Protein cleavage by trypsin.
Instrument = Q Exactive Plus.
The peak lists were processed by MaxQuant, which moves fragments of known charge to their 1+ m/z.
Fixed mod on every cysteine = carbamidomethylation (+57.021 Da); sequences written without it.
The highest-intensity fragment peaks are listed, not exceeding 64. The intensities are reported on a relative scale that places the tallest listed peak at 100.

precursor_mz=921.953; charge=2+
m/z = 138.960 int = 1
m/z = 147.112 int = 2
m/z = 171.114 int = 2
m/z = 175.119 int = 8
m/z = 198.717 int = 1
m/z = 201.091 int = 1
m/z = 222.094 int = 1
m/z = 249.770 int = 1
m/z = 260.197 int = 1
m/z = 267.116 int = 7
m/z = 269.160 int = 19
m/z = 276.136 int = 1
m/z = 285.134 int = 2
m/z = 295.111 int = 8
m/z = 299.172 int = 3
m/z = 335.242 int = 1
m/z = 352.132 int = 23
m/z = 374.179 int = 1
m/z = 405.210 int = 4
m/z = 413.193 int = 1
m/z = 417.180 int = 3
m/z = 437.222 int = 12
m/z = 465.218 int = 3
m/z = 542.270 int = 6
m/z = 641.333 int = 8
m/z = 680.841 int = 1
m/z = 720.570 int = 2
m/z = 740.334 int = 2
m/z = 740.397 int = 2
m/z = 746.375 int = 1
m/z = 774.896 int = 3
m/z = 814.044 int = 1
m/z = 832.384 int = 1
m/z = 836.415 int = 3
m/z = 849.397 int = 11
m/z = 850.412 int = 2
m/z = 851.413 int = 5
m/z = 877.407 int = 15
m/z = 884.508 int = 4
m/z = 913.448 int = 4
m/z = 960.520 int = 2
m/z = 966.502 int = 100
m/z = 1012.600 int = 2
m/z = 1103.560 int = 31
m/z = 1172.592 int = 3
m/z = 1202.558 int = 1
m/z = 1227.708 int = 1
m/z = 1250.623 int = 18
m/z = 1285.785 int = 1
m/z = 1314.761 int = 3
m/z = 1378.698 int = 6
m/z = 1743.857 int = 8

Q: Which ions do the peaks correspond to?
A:
175.119,y1 +R
405.210,y3 +TE
542.270,y4 +H
641.333,y5 +V
740.397,y6 +V
966.502,y8 +PE
1103.560,y9 +H
1250.623,y10 +F
1378.698,y11 +Q
746.375,y12^2 +I
774.896,y13^2 +G
295.111,b2 +MY
352.132,b3 +G
465.218,b4 +I
740.334,b6 +QF
877.407,b7 +H
1202.558,b10 +PEV
680.841,y11-H2O^2
267.116,a2
437.222,a4
913.448,parent-NH3^2
171.114,internal GI
276.136,internal QF
285.134,internal FH
299.172,internal GIQ
413.193,internal QFH

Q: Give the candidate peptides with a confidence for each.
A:
1. MYGIQFHPEVVHTER: 99%

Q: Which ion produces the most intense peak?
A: Identity of m/z 966.502: y8 - the last 8 residues (PEVVHTER), charge 1+.

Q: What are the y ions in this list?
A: y1, y3, y4, y5, y6, y8, y9, y10, y11, y12 and y13.

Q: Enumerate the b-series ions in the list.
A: b2, b3, b4, b6, b7 and b10.

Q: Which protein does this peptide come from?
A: GMP synthase [glutamine-hydrolyzing] (guaA, A0A060HM86), residues 186 to 200.